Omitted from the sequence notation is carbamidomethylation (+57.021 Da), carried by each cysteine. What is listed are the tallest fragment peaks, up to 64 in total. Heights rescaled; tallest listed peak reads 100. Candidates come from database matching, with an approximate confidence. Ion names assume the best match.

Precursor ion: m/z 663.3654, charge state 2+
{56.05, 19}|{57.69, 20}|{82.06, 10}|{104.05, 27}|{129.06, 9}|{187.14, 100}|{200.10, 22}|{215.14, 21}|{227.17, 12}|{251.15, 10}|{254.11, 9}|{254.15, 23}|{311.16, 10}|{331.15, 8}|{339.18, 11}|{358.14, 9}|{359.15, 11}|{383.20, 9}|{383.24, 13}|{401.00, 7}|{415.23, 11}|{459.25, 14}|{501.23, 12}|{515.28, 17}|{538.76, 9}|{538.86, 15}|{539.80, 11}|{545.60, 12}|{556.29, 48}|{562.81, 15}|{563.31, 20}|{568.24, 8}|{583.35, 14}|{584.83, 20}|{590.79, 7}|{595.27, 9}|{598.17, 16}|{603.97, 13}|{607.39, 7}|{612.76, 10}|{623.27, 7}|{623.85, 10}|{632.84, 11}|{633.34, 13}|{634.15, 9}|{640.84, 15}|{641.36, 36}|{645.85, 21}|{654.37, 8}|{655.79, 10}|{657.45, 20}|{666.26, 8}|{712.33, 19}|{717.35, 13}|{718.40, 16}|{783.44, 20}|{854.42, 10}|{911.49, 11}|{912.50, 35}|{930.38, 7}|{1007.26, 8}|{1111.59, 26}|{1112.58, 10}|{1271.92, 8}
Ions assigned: no ion series assigned
Shortlist: no confident match
Neutral mass: 1324.716 Da

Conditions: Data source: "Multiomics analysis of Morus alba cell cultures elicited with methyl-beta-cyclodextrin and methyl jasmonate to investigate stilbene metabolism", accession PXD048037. The sample analysed here came from Morus alba. The digestion used trypsin. Spectra from 6550 iFunnel Q-TOF LC/MS, fragmentation method CID.